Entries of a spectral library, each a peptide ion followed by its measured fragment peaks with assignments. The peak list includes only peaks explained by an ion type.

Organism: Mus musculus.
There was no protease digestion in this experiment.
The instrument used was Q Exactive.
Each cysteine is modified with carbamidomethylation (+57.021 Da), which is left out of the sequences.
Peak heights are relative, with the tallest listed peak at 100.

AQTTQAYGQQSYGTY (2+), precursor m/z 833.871
101.069 36 immonium Q
136.075 100 immonium Y
182.081 97 y1
200.102 76 b2
265.117 27 y2-H2O
283.128 61 y2
301.150 35 b3
322.139 61 y3-H2O
349.147 18 int(YGQ)
384.188 22 b4-H2O
402.196 20 b4
459.218 25 int(QTTQ)
477.208 16 int(YGQQ)
485.201 26 y4-H2O
513.230 36 b5-NH3
572.228 17 y5-H2O
583.281 21 b6-H2O
601.292 23 b6
700.293 19 y6-H2O
Assignment confidence: 99%

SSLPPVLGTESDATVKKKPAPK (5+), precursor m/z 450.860
102.055 22 immonium E
129.102 99 y1-H2O
143.118 13 int(LG-CO)
147.076 10 a2
147.112 10 y1
159.075 16 int(GT)
169.133 11 int(PV-CO)
171.112 12 int(LG)
173.128 16 int(SL-CO)
175.071 10 b2
197.128 8 int(PV)
201.123 9 int(SL)
226.154 14 y2-H2O
244.165 42 y2
266.185 7 y7(3+)
270.142 13 b3-H2O
294.181 27 int(PPV)
385.208 20 b4
412.256 19 y4
454.266 8 a5
482.259 31 b5
563.320 13 b6-H2O
581.332 29 b6
626.374 11 y12-H2O(2+)
668.449 10 y6
796.545 9 y7
996.655 8 y9
1067.692 30 y10
1182.716 26 y11
1269.754 100 y12
1380.776 50 y13-H2O
1398.792 77 y13
1499.847 12 y14
1538.843 87 y15-H2O
1556.860 40 y15
1651.939 27 y16-H2O
Assignment confidence: 99%